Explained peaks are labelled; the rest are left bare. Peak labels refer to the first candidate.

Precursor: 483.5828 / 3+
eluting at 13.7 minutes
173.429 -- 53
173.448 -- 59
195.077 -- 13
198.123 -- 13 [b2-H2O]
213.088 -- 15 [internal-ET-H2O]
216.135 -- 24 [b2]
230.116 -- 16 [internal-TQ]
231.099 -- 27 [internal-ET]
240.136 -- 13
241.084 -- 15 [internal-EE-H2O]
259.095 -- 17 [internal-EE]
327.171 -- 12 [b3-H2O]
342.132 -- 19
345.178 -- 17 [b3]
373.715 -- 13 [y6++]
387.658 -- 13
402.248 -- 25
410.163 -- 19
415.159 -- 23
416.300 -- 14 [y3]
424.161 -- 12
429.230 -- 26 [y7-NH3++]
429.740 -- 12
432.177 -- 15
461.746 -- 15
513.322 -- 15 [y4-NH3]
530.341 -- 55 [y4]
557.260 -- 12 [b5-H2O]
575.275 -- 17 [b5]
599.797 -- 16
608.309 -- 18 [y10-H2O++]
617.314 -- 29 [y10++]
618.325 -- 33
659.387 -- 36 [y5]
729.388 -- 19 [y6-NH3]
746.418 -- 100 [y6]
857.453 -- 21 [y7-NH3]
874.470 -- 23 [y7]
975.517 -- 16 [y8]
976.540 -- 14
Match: SKEETQSENLRK
Probability: 0.99
Alternative assignments: none
Mods: none | Calculated mass: 1447.7267 Da | Mass error: -0.1 ppm | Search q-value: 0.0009 | Observed mass: 1447.727 Da | Residues whose order the peaks leave open: S1-K2, L10-K12

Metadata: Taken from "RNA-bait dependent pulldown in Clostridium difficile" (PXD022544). Organism: Clostridioides difficile 630. Sample conditions: strain: 630; material: cell lysate; extract: RNA-bait pull-down eluate (streptavidin beads). Enzymatic digestion was performed using trypsin. Instrument: Orbitrap Fusion, HCD.